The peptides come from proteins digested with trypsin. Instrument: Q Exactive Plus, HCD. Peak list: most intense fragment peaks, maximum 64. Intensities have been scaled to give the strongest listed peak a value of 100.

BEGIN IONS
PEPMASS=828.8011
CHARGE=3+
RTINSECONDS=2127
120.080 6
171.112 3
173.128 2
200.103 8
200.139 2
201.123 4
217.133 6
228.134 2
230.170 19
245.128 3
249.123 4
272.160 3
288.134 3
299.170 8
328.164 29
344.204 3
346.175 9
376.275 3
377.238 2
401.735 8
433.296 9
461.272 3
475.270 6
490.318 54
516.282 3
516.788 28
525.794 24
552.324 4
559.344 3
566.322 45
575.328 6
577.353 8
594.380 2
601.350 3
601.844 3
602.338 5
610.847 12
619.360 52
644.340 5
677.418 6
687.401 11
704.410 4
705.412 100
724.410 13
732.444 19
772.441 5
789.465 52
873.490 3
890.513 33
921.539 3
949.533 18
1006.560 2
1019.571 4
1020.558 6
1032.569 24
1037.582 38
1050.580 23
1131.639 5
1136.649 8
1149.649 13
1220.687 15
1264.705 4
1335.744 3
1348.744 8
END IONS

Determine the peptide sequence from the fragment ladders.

The uncharged mass of the precursor at m/z 828.8011 (3+) is 2483.381 Da.

y ions, from the C-terminus, starting at water plus a proton (19.018):
y1 376.275: +357.257 = K(+229.16)
y2 433.296: +57.021 = G
y3 619.360: +186.064 = E(+57.02)
y4 732.444: +113.084 = L/I
y5 789.465: +57.021 = G
y6 890.513: +101.048 = T
y7 1037.582: +147.069 = F
y8 1136.649: +99.067 = V
y9 1264.705: +128.056 = Q
y10 1335.744: +71.039 = A
Remaining mass between the last y ion and MH+: 1148.64 = an unread stretch

b-ion series, N-terminus onward, starting at 1.007 (a proton):
b1 377.238: +376.231 = F with the terminal +229.16
b2 490.318: +113.080 = L/I
b3 577.353: +87.035 = S
b4 705.412: +128.059 = Q
b6 949.533: +244.121 = a mass that would fit F + P, or L/I + M
b7 1050.580: +101.047 = T
b8 1149.649: +99.069 = V
b9 1220.687: +71.038 = A
b10 1348.744: +128.057 = Q

The steps fix [TMT6plex]-FLSQ[gap 244.121]TVAQVFTGLE[Carbamidomethyl]GK[TMT6plex], where a mass stands for residues that they leave open. Mass does not tell L from I, so L stands for either.

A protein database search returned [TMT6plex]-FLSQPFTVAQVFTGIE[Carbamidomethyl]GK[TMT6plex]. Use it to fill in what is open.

The gap of 244.121 is PF, calculated 244.121.
Total: 2483.383 Da calculated, 2483.381 Da from the precursor.

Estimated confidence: 90%
Fragment assignments:
Imm-F: 120.080
int. VA: 171.112
int. LS-CO: 173.128
int. AQ: 200.103
int. QV-CO: 200.139
int. LS: 201.123
int. PF-CO: 217.133
int. QV: 228.134
tag ion: 230.170
int. PF: 245.128
int. FT: 249.123
int. TVA: 272.160
int. VAQ: 299.170
int. PFT-H2O: 328.164
int. PFT: 346.175
y1: 376.275
b1: 377.238
y2: 433.296
b2: 490.318
int. PFTVA: 516.282
b3-H2O: 559.344
b3: 577.353
y3-H2O: 601.350
y3-NH3: 602.338
y3: 619.360
int. PFTVAQ: 644.340
a4: 677.418
b4-H2O: 687.401
b4: 705.412
y4: 732.444
y5-NH3: 772.441
y5: 789.465
y6-NH3: 873.490
y6: 890.513
a6: 921.539
b6: 949.533
y7-H2O: 1019.571
y7-NH3: 1020.558
b7-H2O: 1032.569
y7: 1037.582
b7: 1050.580
b8-H2O: 1131.639
y8: 1136.649
b8: 1149.649
b9: 1220.687
y9: 1264.705
y10: 1335.744
b10: 1348.744